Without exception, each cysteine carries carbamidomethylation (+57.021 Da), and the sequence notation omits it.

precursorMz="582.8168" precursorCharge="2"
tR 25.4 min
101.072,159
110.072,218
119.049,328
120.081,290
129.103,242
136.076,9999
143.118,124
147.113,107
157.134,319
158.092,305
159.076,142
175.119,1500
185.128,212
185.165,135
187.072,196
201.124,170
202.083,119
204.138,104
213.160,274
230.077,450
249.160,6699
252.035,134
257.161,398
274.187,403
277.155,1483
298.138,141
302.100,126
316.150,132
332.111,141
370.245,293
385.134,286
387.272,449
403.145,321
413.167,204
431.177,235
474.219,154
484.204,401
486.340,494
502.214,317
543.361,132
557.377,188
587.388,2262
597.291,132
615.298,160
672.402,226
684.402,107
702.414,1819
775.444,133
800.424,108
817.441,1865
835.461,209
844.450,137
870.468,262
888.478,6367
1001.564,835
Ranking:
1) YLADDTVIVR: 99%
Calculated monoisotopic mass: 1163.6186 Da
Bonds covered: 9 of 9
Residues whose order the peaks leave open: none
Labelled peaks:
y1: 175.119
y2: 274.187
y3: 387.272
y4: 486.340
y5: 587.388
y6: 702.414
y7: 817.441
y8: 888.478
y9: 1001.564
b2: 277.155
y1-NH3: 158.092
y2-NH3: 257.161
y3-NH3: 370.245
y6-H2O: 684.402
y8-H2O: 870.468
a2: 249.160
int LA-CO: 157.134
int AD-CO: 159.076
int LA: 185.128
int VI-CO: 185.165
int AD: 187.072
int TV: 201.124
int VI: 213.160
int DTV-H2O: 298.138
int ADD: 302.100
int DTV: 316.150
int DDT: 332.111
int ADDT: 403.145
int DDTV: 431.177
imm(Y): 136.076

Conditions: In terms of species, the sample is from Methylomonas sp. Sample conditions: strain: DH-1; material: cells; medium: nitrate mineral salts medium with 20% methane. For digestion, trypsin was used. MS instrument: Q Exactive Plus | fragmentation: HCD.